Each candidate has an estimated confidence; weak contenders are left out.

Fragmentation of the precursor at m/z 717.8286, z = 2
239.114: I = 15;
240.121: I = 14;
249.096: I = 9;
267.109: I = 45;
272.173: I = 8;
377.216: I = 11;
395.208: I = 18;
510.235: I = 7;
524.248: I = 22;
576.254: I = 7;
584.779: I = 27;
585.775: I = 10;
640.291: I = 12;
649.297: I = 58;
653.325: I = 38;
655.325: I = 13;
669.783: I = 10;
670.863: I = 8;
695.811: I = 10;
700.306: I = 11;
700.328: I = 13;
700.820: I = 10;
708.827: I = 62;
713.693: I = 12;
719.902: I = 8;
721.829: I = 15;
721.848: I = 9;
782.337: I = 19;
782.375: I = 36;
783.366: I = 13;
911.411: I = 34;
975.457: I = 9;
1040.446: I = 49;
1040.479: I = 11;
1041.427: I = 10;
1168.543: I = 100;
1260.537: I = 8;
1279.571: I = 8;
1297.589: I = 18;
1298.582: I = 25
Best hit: HEKEEEFETTR [99%]
Formula: C60H91N17O24 | Share of listed intensity explained: 77% | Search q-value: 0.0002 | Neutral mass: 1433.643 Da | Order taken from the database: F7-E8
Peak assignments: 377.216: y3+; 653.325: y5+; 782.375: y6+; 911.411: y7+; 1040.446: y8+; 1168.543: y9+; 584.779: y9++; 1297.589: y10+; 649.297: y10++; 267.109: b2+; 395.208: b3+; 524.248: b4+; 782.337: b6+; 1260.537: b10+; 576.254: y9-NH3++; 1279.571: y10-H2O+; 640.291: y10-H2O++; 249.096: b2-H2O+; 1041.427: b8-NH3+; 239.114: a2+; 708.827: prec-H2O++; 1298.582: y10+ isotope

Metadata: This one is from Adineta vaga. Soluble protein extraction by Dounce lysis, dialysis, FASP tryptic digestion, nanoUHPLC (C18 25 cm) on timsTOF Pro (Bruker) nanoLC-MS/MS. Sample conditions: material: whole animal soluble protein extract. Digestion of the proteins employed trypsin. The instrument was timsTOF Pro.